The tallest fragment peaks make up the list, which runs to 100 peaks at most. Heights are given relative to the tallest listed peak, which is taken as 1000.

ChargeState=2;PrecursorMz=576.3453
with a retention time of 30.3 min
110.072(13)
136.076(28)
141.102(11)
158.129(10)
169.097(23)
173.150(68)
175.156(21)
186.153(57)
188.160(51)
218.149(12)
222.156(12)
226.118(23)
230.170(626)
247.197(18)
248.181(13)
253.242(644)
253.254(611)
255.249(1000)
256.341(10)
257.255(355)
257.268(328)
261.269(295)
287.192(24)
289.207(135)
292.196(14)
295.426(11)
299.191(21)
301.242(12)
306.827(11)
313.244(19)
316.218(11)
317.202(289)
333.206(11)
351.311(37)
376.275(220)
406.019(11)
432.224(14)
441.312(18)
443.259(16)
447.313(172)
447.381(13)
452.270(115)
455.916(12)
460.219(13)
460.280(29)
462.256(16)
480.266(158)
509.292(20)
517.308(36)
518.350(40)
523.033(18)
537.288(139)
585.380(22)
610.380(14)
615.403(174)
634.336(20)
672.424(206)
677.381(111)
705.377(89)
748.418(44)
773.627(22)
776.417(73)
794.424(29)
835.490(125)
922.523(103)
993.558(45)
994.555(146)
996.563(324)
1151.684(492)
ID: (tmt)-SYGPAAK(tmt) [99%]
Explained intensity: 42%
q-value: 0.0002
Protein match: Beta-galactosidase (KIW84_076119, A0A9D4VVH3)
Position in protein: 211-217
Precursor neutral mass: 1150.676 Da
Identified fragments:
Imm-Y 136.076
internal-GPA 226.118
whole tag 230.170
a1 289.207
b1 317.202
y1 376.275
y2 447.313
a2 452.270
b2-H2O 462.256
b2 480.266
a3 509.292
y3 518.350
b3 537.288
y4 615.403
b4 634.336
y5 672.424
a5 677.381
b5 705.377
a6 748.418
b6 776.417
y6 835.490
prec 1151.684

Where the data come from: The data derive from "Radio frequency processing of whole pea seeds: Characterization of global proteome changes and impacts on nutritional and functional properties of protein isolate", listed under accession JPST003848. The sample derives from Lathyrus oleraceus subsp. oleraceus. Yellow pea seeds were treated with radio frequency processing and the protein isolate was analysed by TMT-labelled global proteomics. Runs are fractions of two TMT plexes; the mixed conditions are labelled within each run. Conditions of this sample: material: seed protein isolate. Protease for the digest: trypsin. Source instrument: Q Exactive.